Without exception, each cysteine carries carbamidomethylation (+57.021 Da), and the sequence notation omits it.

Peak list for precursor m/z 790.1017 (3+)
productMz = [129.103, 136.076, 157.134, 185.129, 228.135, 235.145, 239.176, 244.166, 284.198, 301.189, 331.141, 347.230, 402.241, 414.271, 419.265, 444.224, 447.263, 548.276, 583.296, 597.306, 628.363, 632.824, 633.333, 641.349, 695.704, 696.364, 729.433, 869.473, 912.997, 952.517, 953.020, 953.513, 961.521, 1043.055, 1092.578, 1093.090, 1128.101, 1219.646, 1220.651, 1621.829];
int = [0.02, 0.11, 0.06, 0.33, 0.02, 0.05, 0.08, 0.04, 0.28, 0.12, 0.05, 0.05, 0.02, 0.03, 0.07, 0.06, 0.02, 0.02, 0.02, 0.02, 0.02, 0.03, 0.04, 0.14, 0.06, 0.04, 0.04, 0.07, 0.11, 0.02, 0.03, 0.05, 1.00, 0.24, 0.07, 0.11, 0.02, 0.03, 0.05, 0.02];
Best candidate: IAVYPSGNARPTGGAGAVAMLIGPK - fairly confident, 90%
Modified residues: none
Calculated monoisotopic mass: 2367.2733 Da
Precursor error: +4.2 ppm
Share of listed intensity explained: 78%
Species: Homo sapiens
Measured neutral mass: 2367.283 Da
Stretches of unproven order: G7-V18, A19-L21, P24-K25
Identified fragments:
mz,ion
961.521,y21²⁺
185.129,b2
284.198,b3
1043.055,y22²⁺
301.189,y3
912.997,y20²⁺
136.076,immonium Y
1092.578,y23²⁺
419.265,a4
869.473,y19²⁺
157.134,a2
695.704,y22³⁺
953.513,y21-NH3²⁺ iso1
244.166,y2
729.433,y7
953.020,y21-NH3²⁺
414.271,y4
129.103,y1-H2O
1621.829,b18-H2O
1128.101,y24²⁺
447.263,b4
583.296,internal PSGNAR
952.517,y21-H2O²⁺
228.135,internal GAV

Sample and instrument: The sample material stems from Homo sapiens. Tandem mass spectra were obtained by HCD.